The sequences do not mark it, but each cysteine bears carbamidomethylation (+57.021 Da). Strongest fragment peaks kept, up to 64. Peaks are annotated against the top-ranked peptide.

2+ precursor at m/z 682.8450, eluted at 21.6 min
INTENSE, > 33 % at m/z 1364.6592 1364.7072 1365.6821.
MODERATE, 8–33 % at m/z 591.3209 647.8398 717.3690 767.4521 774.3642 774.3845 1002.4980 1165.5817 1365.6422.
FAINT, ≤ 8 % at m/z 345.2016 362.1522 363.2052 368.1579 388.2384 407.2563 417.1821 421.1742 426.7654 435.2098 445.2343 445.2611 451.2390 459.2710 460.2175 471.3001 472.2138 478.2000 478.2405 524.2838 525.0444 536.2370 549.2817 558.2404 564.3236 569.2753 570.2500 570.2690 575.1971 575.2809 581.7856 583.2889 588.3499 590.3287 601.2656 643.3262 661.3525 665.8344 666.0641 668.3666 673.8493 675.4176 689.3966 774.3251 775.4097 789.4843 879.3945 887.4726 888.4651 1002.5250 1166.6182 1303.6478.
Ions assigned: 345.2016 [b3-H2O]; 363.2052 [b3]; 388.2384 [y3]; 459.2710 [y4]; 460.2175 [b4-H2O]; 478.2405 [b4]; 583.2889 [y10^2]; 591.3209 [b5]; 673.8493 [parent-H2O^2]; 717.3690 [y6]; 774.3642 [y7]; 887.4726 [y8]; 1002.4980 [y9]; 1165.5817 [y10]
Best match: AKYDIGEEAVNR
ID confidence: 0.90
PTMs: none | Theoretical neutral mass: 1363.6732 Da | Precursor error: +1.7 ppm | Matched intensity: 24% | Bond coverage: 7 of 11 | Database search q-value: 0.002 | Observed mass: 1363.675 Da | Stretches of unproven order: A1-K2, V10-R12

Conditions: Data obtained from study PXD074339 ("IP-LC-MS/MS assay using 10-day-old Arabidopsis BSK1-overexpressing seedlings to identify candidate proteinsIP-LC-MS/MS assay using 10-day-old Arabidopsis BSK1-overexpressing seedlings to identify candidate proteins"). The sample was sourced from Arabidopsis thaliana. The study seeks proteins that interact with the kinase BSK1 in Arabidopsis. Sample details: material: seedlings; time: 10 days; extract: anti-GFP immunoprecipitation. Protein cleavage by trypsin. Instrument: timsTOF Pro (fragmentation by CID).